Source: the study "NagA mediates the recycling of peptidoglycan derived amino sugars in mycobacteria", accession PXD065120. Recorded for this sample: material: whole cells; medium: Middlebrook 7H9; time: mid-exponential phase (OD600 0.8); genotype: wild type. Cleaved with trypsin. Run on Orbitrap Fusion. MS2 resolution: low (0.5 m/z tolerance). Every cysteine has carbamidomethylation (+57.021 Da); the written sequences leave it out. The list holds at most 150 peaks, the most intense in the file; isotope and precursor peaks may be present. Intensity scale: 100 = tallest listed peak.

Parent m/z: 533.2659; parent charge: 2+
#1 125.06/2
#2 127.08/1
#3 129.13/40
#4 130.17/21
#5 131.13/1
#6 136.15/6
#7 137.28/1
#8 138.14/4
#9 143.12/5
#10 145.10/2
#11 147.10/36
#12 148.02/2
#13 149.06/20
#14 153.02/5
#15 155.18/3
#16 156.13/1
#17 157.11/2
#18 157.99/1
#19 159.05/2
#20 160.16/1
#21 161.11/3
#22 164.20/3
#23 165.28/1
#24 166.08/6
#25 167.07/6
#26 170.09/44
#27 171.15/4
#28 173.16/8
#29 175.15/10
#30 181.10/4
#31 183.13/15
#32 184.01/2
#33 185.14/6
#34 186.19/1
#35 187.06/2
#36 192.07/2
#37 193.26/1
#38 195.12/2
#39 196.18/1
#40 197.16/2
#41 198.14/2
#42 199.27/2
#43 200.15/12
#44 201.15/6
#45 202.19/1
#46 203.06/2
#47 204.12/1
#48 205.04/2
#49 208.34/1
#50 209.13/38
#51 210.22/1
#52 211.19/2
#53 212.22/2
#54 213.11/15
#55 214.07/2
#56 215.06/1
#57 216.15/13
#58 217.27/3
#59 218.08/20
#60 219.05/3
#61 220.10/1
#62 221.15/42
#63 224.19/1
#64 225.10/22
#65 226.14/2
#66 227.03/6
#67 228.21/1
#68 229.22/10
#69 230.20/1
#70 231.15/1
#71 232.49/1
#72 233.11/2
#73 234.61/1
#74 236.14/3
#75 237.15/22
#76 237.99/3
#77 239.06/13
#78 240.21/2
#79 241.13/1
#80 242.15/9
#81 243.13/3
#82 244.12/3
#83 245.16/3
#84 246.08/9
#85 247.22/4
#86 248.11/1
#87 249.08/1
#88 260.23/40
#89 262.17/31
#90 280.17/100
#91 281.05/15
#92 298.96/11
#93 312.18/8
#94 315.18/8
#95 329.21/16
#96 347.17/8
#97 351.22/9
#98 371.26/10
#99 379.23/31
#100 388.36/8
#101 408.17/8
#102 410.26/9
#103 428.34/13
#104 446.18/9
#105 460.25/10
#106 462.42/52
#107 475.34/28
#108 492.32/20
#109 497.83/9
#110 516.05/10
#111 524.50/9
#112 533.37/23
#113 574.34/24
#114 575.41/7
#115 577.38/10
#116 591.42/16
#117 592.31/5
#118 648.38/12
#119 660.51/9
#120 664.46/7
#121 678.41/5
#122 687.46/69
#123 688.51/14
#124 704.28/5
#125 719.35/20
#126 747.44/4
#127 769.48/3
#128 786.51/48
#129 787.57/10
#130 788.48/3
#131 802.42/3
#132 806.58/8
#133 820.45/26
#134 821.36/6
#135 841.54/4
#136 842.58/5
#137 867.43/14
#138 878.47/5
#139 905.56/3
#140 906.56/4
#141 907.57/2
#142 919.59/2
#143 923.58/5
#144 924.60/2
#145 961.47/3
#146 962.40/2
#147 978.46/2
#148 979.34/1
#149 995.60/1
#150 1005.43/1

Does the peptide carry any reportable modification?
The answer is no.

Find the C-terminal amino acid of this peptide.
Lysine, written K.

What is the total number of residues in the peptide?
Residues: 10.

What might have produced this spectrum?
NMTAATTDIK
Reliability: 99%

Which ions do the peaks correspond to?
- 147.10: y1
- 260.23: y2
- 577.38: y5
- 648.38: y6
- 719.35: y7
- 820.45: y8
- 246.08: b2
- 347.17: b3
- 919.59: b9
- 129.13: y1-H2O
- 242.15: y2-H2O
- 802.42: y8-H2O
- 329.21: b3-H2O
- 218.08: a2
- 524.50: precursor-H2O 2+
- 821.36: y8 M+1